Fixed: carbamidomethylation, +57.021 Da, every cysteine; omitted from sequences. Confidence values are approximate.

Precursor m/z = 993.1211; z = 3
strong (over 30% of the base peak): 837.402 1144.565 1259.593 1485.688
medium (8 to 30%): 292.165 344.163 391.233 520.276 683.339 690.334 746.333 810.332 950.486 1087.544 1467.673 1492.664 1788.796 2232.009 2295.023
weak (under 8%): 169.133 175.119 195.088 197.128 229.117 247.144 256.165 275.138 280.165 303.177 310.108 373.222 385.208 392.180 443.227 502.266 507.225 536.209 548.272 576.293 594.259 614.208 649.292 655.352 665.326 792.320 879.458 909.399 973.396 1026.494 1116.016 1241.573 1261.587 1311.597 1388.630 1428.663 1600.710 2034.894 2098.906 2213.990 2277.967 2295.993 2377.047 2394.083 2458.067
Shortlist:
1) YKVEYPVM[Oxidation]YSTDPEN[Deamidated]GHIFNCIQR (confident, 99%)
Mods: oxidation on M8 and deamidation on N15
Elemental formula: C132H193N33O42S2
Monoisotopic mass: 2976.3422 Da
Error: -0.3 ppm
Backbone bonds with an ion: 19 of 23
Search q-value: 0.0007
Species: Cricetulus griseus
Precursor neutral mass: 2976.341 Da
Order not shown by the fragments: Y1-K2, P6-V7, S10-T11, C21-I22
Fragment assignments:
169.13,int(PV-CO)
175.12,y1
195.09,int(GH)
197.13,int(PV)
229.12,int(VE)
275.14,b2-NH3
292.17,b2
303.18,y2
344.16,int(PVM[Oxidation])
373.22,b3-H2O
391.23,b3
392.18,int(VEY)
502.27,b4-H2O
507.23,int(YPVM[Oxidation])
520.28,b4
536.21,int(PEN[Deamidated]GH)
576.29,y4
594.26,int(PVM[Oxidation]YS)
649.29,int(PEN[Deamidated]GHI)
665.33,b5-H2O
683.34,b5
690.33,y5
837.40,y6
879.46,b7
950.49,y7
1026.49,b8
1087.54,y8
1144.57,y9
1259.59,y10
1388.63,y11
1428.66,b12-CH4SO
1467.67,y12-H2O
1485.69,y12
1492.66,b12
1600.71,y13
1788.80,y15
2034.89,y17-CH4SO
2098.91,y17
2277.97,y19-NH3
2295.02,y19
2394.08,y20-CH4SO
2458.07,y20

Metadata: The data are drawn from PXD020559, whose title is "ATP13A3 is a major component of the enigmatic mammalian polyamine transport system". This sample is of Cricetulus griseus origin. The study asks why mutant Chinese hamster ovary cells (CHO-MG) take up less polyamine and resist the polyamine synthesis inhibitor MGBG. Label-free membrane proteomics compared four biological replicates each of wild-type CHO and CHO-MG cells, alongside genome sequencing and knockdown or complementation of ATP13A3. Recorded for this sample: strain: CHO cells; material: cells; extract: membrane fraction. Proteins were digested with trypsin. Analysis was carried out on Q Exactive HF. Fragment peaks have been charge-reduced to 1+ wherever their charge could be determined.